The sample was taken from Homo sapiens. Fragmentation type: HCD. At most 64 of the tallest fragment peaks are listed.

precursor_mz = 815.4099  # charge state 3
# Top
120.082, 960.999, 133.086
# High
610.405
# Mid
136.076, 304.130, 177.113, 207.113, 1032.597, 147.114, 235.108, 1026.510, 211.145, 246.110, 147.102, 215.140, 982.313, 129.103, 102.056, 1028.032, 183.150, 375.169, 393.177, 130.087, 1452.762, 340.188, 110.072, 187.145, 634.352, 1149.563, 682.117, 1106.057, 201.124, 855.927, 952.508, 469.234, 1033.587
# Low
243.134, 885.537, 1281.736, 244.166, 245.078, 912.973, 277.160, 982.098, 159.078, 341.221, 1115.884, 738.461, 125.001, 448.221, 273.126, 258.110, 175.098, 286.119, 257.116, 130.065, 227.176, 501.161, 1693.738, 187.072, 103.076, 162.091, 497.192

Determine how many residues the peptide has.
Peptide length = 21 residues.

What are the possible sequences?
FSSAMPLEEGDTFFFQPRPLK - 99%

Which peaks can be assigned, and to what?
120.082: Imm-F, 960.999: y16²⁺, 610.405: y5, 304.130: b3-H2O, 207.113: a2, 1032.597: y8, 147.114: y1, 235.108: b2, 1026.510: y17²⁺, 211.145: internal-PL, 246.110: internal-SSA, 215.140: internal-LE-CO, 129.103: y1-H2O, 102.056: Imm-E, 183.150: internal-PL-CO, 375.169: b4-H2O, 393.177: b4, 130.087: y1-NH3, 1452.762: y12, 340.188: internal-PLE, 1149.563: b20²⁺, 855.927: y14²⁺, 469.234: internal-PLEE, 243.134: internal-LE, 885.537: y7, 159.078: internal-SA, 738.461: y6, 187.072: internal-EG

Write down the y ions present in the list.
y1, y5, y6, y7, y8, y12, y14, y16 and y17.

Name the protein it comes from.
Splicing factor 3B subunit 3 (SF3B3, Q15393), residues 373 to 393.

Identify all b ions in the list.
b2, b4 and b20.

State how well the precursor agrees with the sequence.
A theoretical m/z of 815.4033 puts the error at +8.0 ppm.